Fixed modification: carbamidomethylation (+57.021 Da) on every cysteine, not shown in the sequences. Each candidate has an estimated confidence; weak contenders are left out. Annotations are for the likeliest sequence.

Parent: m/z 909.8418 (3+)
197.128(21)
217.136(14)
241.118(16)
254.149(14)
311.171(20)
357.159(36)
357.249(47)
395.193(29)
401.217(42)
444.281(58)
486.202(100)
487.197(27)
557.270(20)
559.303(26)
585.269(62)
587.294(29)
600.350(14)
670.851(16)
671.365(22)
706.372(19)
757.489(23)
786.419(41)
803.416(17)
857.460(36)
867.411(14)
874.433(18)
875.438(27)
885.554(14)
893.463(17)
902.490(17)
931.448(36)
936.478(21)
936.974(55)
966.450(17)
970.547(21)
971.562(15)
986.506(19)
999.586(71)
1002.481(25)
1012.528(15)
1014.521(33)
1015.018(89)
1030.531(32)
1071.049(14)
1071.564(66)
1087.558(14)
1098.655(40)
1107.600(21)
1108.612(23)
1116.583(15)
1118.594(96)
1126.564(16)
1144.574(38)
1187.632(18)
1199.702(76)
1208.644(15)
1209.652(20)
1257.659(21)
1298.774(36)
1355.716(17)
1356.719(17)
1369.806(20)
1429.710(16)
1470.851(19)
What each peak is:
| m/z | ion |
|---|---|
| 1199.702 | y11 |
| 999.586 | y9 |
| 444.281 | y4 |
| 357.249 | y3 |
| 1098.655 | y10 |
| 1144.574 | b15 |
| 1298.774 | y12 |
| 931.448 | b12 |
| 1030.531 | b13 |
| 757.489 | y7 |
| 1257.659 | b16 |
| 1369.806 | y13 |
| 1470.851 | y14 |
| 874.433 | b11 |
| 803.416 | b10 |
| 1126.564 | b15-H2O |
| 1116.583 | a15 |
| 1012.528 | b13-H2O |
| 885.554 | y8 |
| 600.350 | y11²⁺ |
| 1087.558 | b14 |
Match: TGVGLGGFGGAGVGGITAVTVNQSLLSPLK (prob. 99%)
Formula: C121H203N33O38; Monoisotopic mass: 2726.4967 Da; Matched intensity: 33%; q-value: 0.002; Taxon: Mus musculus; Measured neutral mass: 2726.504 Da; Cleavage: one end was not made by the enzyme; Residues whose order the peaks leave open: T1-G10, S24-L26, P28-K30

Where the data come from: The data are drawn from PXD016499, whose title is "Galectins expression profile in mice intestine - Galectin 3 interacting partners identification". The sample analysed here came from Mus musculus. The study asks whether glycolipid- and galectin-driven (GL-Lect) endocytosis operates in mouse intestinal enterocytes. Galectins in jejunum enterocyte lysates were enriched with lactose beads and identified by MS. His-tagged galectin-3 bound to jejunum (versus PBS alone) was pulled down with Ni-NTA to identify its binding partners. Experimental condition: strain: C57BL/6; material: jejunum enterocytes. Protease for the digest: trypsin. Ions fragmented via HCD.